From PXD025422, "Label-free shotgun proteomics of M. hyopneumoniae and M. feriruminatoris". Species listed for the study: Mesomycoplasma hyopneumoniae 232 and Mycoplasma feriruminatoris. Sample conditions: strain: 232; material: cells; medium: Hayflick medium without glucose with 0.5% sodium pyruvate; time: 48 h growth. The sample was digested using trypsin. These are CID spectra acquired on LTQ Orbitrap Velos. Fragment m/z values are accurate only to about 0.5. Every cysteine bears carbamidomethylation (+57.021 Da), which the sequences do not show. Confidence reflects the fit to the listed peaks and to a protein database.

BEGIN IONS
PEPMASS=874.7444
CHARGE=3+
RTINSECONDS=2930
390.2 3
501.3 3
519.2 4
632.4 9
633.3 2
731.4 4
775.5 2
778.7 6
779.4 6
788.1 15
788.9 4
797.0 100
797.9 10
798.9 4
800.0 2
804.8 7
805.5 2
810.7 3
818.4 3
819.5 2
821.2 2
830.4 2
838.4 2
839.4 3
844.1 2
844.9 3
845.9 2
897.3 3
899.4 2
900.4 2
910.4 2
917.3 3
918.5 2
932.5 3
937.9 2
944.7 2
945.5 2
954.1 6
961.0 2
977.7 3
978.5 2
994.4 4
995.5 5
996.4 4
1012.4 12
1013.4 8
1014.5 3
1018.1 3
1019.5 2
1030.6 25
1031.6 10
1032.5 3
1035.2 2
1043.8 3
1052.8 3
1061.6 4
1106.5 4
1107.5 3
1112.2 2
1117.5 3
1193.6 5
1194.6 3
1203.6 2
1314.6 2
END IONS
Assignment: SSPQTSQNSLPNSTSSSNSVLENEK (0.99)
Modified residues: none | Elemental formula: C104H172N32O47 | Matched intensity: 64% | Cleavages seen: 16 of 24 | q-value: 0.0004 | Taxon: Mesomycoplasma hyopneumoniae | Measured neutral mass: 2621.211 Da | Order not fixed by the main ion series: S1-Q4, P11-T14, N23-K25
Interpreted peaks: y3 390.2, y4 519.2, y5 632.4, y5 isotope 633.3, y6 731.4, y15-H2O++ 788.1, y15++ 797.0, y7 818.4, y7 isotope 819.5, b8 830.4, b9 917.3, b9 isotope 918.5, y8 932.5, y18++ 954.1, b10-H2O 1012.4, y19++ 1018.1, y9 1019.5, b10 1030.6, b10 isotope 1031.6, y20++ 1061.6, y10 1106.5, y10 isotope 1107.5, y21++ 1112.2, y11 1193.6, y11 isotope 1194.6